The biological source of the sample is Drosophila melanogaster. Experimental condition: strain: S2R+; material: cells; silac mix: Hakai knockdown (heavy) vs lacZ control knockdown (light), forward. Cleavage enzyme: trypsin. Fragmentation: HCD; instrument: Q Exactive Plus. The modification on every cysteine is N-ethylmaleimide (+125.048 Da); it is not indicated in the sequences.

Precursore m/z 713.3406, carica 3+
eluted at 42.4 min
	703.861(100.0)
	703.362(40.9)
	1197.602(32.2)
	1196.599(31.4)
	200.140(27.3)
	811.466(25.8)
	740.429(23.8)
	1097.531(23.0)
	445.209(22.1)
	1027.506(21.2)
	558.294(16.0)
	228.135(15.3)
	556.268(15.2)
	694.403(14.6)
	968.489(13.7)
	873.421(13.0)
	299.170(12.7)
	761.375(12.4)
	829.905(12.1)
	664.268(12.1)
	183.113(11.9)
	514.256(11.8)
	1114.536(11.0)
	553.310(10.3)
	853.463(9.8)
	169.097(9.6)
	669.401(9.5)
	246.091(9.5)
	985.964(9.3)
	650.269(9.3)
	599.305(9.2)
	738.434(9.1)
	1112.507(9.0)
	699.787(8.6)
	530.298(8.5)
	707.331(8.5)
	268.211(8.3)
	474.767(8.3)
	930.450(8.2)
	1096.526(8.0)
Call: MNFSHGSHEYHAATVANVR(+10.01) (0.90)
Calculated monoisotopic mass: 2136.9787 Da | Error: +9.9 ppm | Explained intensity: 20% | Bonds covered: 7 of 18 | Protein's organism: Drosophila melanogaster | Precursor neutral mass: 2137.000 Da
Peak annotations: 246.091: b2 | 474.767: y9 2+ | 664.268: b11 2+ | 699.787: b12 2+ | 707.331: prec-H2O 3+ | 740.429: y7 | 761.375: y14 2+ | 811.466: y8 | 829.905: y15 2+ | 873.421: y16 2+